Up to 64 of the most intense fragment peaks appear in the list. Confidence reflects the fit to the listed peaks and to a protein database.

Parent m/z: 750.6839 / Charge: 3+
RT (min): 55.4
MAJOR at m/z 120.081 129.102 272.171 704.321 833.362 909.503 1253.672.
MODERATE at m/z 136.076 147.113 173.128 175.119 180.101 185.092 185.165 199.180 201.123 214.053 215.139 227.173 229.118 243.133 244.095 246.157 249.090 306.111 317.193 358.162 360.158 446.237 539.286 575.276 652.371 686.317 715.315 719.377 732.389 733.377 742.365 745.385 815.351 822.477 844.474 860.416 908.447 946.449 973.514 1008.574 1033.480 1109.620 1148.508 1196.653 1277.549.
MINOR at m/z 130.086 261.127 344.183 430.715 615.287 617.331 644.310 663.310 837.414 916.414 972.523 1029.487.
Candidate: LM[+15.9949]KDIQDLEDSLEEEEAAR
Match confidence: 99%
Elemental formula: C92H152N24O39S
Error: -3.1 ppm
Matched intensity: 41%
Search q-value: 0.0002
Neutral mass: 2249.030 Da
Peak identities:
m/z 833.36: y7
m/z 909.50: b8-CH4SO
m/z 704.32: y6
m/z 1148.51: y10
m/z 575.28: y5
m/z 175.12: y1
m/z 946.45: y8
m/z 1033.48: y9
m/z 1277.55: y11
m/z 317.19: y3
m/z 860.42: b7
m/z 446.24: y4
m/z 815.35: y7-H2O
m/z 745.39: b6
m/z 246.16: y2
m/z 358.16: internal DLE
m/z 686.32: y6-H2O
m/z 617.33: b5
m/z 261.13: b2
m/z 430.72: b7++

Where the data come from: Cleaved with trypsin. Peptides were fragmented with HCD.